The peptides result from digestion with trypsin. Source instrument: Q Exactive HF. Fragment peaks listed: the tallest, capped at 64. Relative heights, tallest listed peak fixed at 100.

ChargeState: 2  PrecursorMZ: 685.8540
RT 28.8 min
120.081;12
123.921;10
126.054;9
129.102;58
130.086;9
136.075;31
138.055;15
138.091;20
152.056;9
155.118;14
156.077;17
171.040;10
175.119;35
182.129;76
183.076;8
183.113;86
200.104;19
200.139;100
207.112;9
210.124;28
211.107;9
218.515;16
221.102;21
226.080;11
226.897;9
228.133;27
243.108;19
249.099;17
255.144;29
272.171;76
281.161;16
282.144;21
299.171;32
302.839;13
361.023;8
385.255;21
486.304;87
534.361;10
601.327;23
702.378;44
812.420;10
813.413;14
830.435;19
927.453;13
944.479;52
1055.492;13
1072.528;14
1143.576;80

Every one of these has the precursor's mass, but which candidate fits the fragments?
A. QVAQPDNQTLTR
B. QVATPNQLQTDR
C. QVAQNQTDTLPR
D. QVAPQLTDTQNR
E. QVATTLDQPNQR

Candidate C: QVAQNQTDTLPR.

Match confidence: confident
Labelled peaks:
175.12,y1
272.17,y2
385.26,y3
486.30,y4
601.33,y5
702.38,y6
830.44,y7
944.48,y8
1072.53,y9
1143.58,y10
228.13,b2
299.17,b3
255.14,y2-17
812.42,y7-18
813.41,y7-17
927.45,y8-17
210.12,b2-18
211.11,b2-17
281.16,b3-18
282.14,b3-17
200.14,a2
200.10,int. AQ
243.11,int. QN